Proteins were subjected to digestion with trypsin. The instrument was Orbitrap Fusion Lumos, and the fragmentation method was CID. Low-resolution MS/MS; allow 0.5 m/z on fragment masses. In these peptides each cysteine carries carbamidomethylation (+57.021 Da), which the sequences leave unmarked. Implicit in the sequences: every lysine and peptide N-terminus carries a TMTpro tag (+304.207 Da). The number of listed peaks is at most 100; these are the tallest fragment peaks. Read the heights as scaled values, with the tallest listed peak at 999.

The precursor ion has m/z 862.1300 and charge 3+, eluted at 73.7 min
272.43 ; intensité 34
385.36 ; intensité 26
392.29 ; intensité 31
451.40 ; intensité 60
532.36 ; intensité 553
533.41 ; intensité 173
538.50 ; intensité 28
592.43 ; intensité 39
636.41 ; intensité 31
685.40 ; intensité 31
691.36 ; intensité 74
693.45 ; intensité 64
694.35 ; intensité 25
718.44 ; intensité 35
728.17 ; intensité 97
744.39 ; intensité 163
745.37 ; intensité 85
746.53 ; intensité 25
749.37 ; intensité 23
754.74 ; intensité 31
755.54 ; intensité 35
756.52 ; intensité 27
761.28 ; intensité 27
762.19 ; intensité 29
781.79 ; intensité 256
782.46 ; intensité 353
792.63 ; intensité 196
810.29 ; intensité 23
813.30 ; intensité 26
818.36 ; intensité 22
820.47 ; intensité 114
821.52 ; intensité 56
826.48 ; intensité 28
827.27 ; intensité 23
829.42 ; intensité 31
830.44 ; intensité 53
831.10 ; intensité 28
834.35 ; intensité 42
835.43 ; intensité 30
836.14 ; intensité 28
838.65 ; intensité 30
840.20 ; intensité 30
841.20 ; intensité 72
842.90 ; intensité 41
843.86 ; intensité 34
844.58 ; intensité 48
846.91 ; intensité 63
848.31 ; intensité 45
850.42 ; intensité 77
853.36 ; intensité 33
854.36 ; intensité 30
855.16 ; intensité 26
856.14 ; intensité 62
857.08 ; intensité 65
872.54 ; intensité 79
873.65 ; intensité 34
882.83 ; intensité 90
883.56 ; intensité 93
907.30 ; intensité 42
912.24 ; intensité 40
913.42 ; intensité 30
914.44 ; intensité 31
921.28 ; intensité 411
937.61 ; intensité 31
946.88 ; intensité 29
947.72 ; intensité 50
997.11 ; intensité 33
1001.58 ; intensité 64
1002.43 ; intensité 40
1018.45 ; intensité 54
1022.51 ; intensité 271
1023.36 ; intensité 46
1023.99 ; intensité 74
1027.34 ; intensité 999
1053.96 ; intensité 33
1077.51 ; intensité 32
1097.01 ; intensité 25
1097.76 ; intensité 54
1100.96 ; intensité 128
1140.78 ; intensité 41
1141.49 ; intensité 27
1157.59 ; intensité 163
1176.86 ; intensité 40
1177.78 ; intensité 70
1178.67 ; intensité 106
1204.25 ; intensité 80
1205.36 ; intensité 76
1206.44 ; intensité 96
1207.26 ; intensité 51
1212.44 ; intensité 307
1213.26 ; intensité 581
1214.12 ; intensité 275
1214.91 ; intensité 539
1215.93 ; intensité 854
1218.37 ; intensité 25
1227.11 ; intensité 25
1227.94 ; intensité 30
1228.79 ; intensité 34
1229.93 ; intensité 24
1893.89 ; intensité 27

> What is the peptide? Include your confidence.
SSLVESDKEEQPDFLPR, firm

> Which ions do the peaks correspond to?
385.36  y3
532.36  y4
744.39  y6
872.54  y7
1001.58  y8
781.79  y10²⁺
882.83  y12²⁺
1893.89  y13
947.72  y13²⁺
997.11  y14²⁺
1097.01  y16²⁺
392.29  b1
592.43  b3
691.36  b4
820.47  b5
1022.51  b7
728.17  b8²⁺
792.63  b9²⁺
857.08  b10²⁺
921.28  b11²⁺
1027.34  b13²⁺
1100.96  b14²⁺
1157.59  b15²⁺
533.41  y4 isotope
745.37  y6 isotope
821.52  b5 isotope
873.65  y7 isotope
1002.43  y8 isotope
1023.36  b7 isotope